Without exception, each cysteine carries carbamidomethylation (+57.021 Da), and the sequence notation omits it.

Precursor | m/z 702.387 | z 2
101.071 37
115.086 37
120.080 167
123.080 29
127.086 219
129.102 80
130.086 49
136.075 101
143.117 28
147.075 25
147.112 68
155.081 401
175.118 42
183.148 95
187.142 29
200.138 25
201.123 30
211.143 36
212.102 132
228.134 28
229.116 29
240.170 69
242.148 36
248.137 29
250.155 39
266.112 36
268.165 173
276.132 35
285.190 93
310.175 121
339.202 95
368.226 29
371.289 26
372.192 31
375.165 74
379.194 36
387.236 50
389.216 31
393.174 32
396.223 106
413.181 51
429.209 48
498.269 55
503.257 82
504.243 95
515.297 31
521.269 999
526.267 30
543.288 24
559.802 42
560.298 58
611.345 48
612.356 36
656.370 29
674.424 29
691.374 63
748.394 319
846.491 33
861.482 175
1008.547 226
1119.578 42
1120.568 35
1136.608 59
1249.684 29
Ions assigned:
mz,ion
147.112,y1 +K
310.175,y2 +Y
521.269,y4 +PN
691.374,y6 +GI
748.394,y7 +G
861.482,y8 +L
1008.547,y9 +F
1136.608,y10 +Q
1249.684,y11 +L
155.081,b2 +GP
268.165,b3 +L
396.223,b4 +Q
543.288,b5 +F
656.370,b6 +L
129.102,y1-H2O
130.086,y1-NH3
503.257,y4-H2O
504.243,y4-NH3
1119.578,y10-NH3
560.298,y10-NH3^2+
250.155,b3-H2O
379.194,b4-NH3
526.267,b5-NH3
127.086,a2
240.170,a3
368.226,a4
515.297,a5
183.148,int PL-CO
211.143,int PL
212.102,int PN
228.134,int LGG
242.148,int LQ
248.137,int QF-CO
276.132,int QF
339.202,int PLQ
375.165,int PNY
389.216,int LQF
101.071,imm(Q)
120.080,imm(F)
136.075,imm(Y)
Assignment: GPLQFLGGIPNYK (confidence 0.99)
Mods: none; Calculated mass: 1402.7609 Da; Intensity explained: 83%; Cleavages seen: 9 of 12; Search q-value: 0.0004; Neutral mass: 1402.759 Da

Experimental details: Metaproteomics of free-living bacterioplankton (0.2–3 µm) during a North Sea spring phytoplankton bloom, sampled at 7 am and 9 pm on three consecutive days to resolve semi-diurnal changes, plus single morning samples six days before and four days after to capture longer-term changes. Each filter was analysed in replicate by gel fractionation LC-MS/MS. The sample: organism: bacterioplankton community (unclassified bacteria); material: seawater, 0.2-3 µm filter fraction (free-living bacteria); setting: coastal North Sea, 1 m depth, spring phytoplankton bloom; time: sampling day 7; time of day: 9 pm (late); fraction: gel slice 19. Cleaved with trypsin. The measurements used Q Exactive as the mass spectrometer and HCD for fragmentation.